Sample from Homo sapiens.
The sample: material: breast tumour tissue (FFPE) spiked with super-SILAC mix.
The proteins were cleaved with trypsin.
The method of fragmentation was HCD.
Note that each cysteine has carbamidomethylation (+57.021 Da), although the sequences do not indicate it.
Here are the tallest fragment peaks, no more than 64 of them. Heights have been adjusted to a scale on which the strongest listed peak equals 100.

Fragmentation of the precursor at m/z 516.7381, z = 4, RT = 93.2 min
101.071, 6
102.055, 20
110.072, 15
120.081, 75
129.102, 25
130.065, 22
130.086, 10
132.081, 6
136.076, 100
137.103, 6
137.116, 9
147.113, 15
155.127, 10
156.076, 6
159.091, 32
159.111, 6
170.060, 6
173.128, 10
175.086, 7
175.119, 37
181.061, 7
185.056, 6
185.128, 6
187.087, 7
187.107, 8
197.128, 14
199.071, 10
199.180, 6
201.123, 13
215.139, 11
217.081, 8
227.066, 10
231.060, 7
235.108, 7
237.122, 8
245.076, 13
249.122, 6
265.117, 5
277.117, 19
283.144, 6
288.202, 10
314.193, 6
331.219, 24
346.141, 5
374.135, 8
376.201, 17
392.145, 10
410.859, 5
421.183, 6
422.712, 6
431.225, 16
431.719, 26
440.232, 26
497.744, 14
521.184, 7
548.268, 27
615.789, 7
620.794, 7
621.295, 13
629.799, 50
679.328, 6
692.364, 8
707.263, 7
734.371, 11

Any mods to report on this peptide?
No modification to report.

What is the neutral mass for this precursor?
With 1.00728 as the proton mass, (m/z − 1.00728) × 4 = 2062.923 Da.

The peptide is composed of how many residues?
16 residues in total.

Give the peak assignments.
101.071 → Imm-Q
102.055 → a1
110.072 → Imm-H
120.081 → Imm-F
136.076 → Imm-Y
159.091 → Imm-W
175.119 → y1
217.081 → a2
227.066 → b2-H2O
237.122 → int(YT-CO)
245.076 → b2
249.122 → int(FE-CO)
265.117 → int(YT)
277.117 → int(FE)
314.193 → y2-NH3
331.219 → y2
374.135 → b3-H2O
376.201 → y6++
392.145 → b3
421.183 → int(PHAD)
431.225 → y7-H2O++
431.719 → y7-NH3++
440.232 → y7++
497.744 → y8++
521.184 → b4
548.268 → y9++
620.794 → y10-H2O++
629.799 → y10++
679.328 → y11++
707.263 → b5
734.371 → y6-NH3

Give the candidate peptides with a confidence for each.
EDFEWVYTDQPHADRR
Assignment confidence: 99%
Other contenders: none